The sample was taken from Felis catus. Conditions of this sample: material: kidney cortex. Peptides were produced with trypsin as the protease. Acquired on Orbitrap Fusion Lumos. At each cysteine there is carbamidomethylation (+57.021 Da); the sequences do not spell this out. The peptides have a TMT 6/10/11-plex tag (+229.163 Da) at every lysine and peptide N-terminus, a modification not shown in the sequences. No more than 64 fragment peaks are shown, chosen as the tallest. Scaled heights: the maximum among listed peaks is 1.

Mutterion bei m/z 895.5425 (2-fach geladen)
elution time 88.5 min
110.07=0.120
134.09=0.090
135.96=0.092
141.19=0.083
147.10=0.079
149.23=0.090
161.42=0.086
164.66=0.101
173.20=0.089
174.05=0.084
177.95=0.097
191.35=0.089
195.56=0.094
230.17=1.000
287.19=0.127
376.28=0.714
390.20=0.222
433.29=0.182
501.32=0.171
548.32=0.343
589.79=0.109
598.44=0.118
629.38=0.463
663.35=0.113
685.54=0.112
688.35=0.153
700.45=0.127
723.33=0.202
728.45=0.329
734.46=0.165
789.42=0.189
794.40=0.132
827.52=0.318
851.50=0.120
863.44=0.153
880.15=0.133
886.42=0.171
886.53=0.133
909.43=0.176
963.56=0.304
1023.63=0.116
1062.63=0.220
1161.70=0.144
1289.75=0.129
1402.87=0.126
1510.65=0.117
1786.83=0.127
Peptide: GTIQVVTQGTSLK
ID confidence: 0.99
Other contenders: nothing close
Mods: only the fixed ones
Explained intensity: 50%
Bonds covered: 7 of 12
Protein match: D-3-phosphoglycerate dehydrogenase (PHGDH, A0ABI8A0S0)
Location: 352-364
Fragment matches:
110.07=0.120 ?
134.09=0.090 ?
135.96=0.092 ?
141.19=0.083 ?
147.10=0.079 ?
149.23=0.090 ?
161.42=0.086 ?
164.66=0.101 ?
173.20=0.089 ?
174.05=0.084 ?
177.95=0.097 ?
191.35=0.089 ?
195.56=0.094 ?
230.17=1.000 tag ion
287.19=0.127 b1
376.28=0.714 y1
390.20=0.222 ?
433.29=0.182 ?
501.32=0.171 b3
548.32=0.343 ?
589.79=0.109 ?
598.44=0.118 ?
629.38=0.463 b4
663.35=0.113 ?
685.54=0.112 ?
688.35=0.153 ?
700.45=0.127 a5
723.33=0.202 ?
728.45=0.329 b5
734.46=0.165 y5
789.42=0.189 ?
794.40=0.132 ?
827.52=0.318 b6
851.50=0.120 ?
863.44=0.153 ?
880.15=0.133 ?
886.42=0.171 ?
886.53=0.133 precursor-H2O(2+)
909.43=0.176 ?
963.56=0.304 y7
1023.63=0.116 ?
1062.63=0.220 y8
1161.70=0.144 y9
1289.75=0.129 y10
1402.87=0.126 ?
1510.65=0.117 ?
1786.83=0.127 ?